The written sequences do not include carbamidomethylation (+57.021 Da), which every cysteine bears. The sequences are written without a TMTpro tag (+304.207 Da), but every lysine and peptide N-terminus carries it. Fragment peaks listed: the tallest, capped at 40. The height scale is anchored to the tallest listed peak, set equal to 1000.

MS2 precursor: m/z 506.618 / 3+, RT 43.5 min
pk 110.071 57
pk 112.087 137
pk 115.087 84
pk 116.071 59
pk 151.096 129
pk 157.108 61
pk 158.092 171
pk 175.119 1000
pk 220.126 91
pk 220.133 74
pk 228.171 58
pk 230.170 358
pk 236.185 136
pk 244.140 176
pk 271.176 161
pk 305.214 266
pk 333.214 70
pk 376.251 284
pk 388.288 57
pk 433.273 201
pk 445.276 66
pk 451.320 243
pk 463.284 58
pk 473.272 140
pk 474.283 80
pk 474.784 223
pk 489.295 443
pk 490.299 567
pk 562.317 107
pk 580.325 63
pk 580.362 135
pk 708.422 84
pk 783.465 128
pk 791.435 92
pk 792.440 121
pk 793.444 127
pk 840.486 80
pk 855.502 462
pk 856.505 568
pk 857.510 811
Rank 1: ASSQSNSTK [probable]
Molecular formula: C50[13C]14H110N14[15N]4O23
Theoretical neutral mass: 1516.8342 Da
Explained intensity: 12%
Bond coverage: 4 of 8
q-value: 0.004
Explained peaks: 376.251 b1, 305.214 tag ion, 451.320 y1, 840.486 y5, 445.276 b2-H2O, 463.284 b2

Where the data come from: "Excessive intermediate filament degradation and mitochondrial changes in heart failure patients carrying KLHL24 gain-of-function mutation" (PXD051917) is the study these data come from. Taxonomy: Homo sapiens. Protein digestion was performed with trypsin. Acquisition: HCD on Orbitrap Exploris 480.